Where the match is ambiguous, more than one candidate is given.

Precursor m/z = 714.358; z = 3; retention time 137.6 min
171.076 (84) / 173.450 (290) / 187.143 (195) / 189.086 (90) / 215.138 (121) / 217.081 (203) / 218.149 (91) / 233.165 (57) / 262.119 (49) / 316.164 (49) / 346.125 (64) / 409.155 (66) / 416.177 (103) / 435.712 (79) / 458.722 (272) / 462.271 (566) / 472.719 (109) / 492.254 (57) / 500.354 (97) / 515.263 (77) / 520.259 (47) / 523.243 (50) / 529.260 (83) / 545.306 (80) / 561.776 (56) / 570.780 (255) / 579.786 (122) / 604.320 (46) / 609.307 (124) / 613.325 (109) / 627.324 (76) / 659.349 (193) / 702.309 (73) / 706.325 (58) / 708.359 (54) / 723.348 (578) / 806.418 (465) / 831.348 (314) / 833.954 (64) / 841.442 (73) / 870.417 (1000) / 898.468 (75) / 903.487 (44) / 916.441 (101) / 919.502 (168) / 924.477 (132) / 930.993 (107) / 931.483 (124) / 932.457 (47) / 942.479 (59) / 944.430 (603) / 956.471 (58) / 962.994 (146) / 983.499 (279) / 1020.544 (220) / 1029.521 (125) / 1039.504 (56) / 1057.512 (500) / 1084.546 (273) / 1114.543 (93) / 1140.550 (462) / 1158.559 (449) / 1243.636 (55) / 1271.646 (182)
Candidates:
- TDEEARELLTLFNM(+15.99)PFAK [very strong, 99%]
Modifications: oxidation on M14
Chemical formula: C95H149N23O31S
Theoretical neutral mass: 2140.0511 Da
Explained intensity: 83%
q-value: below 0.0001
Observed mass: 2140.052 Da
What each peak is: 218.149 (y2+); 462.271 (y4+); 609.307 (y5+); 723.348 (y6+); 870.417 (y7+); 435.712 (y7++); 983.499 (y8+); 492.254 (y8++); 1084.546 (y9+); 833.954 (y14++); 898.468 (y15++); 962.994 (y16++); 217.081 (b2+); 346.125 (b3+); 702.309 (b6+); 831.348 (b7+); 416.177 (b7++); 944.430 (b8+); 472.719 (b8++); 1057.512 (b9+); 529.260 (b9++); 1158.559 (b10+); 579.786 (b10++); 1271.646 (b11+); 545.306 (y5-CH4SO+); 659.349 (y6-CH4SO+); 706.325 (y6-NH3+); 806.418 (y7-CH4SO+); 919.502 (y8-CH4SO+); 1020.544 (y9-CH4SO+); 930.993 (y16-CH4SO++); 1039.504 (b9-H2O+); 520.259 (b9-H2O++); 1140.550 (b10-H2O+); 570.780 (b10-H2O++); 627.324 (b11-H2O++); 189.086 (a2+); 916.441 (a8+); 1029.521 (a9+); 708.359 (prec-H2O+++); 187.143 (int. LT-CO); 215.138 (int. LT); 262.119 (int. FN); 316.164 (int. PFA); 409.155 (int. FNM(+15.99))

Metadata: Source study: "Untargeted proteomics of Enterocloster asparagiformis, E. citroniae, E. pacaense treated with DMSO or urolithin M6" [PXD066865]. Sample details: material: cell lysate; treatment: vehicle (DMSO); time: 4 h. The protein sample was treated with trypsin for digestion. Instrument = Orbitrap Fusion.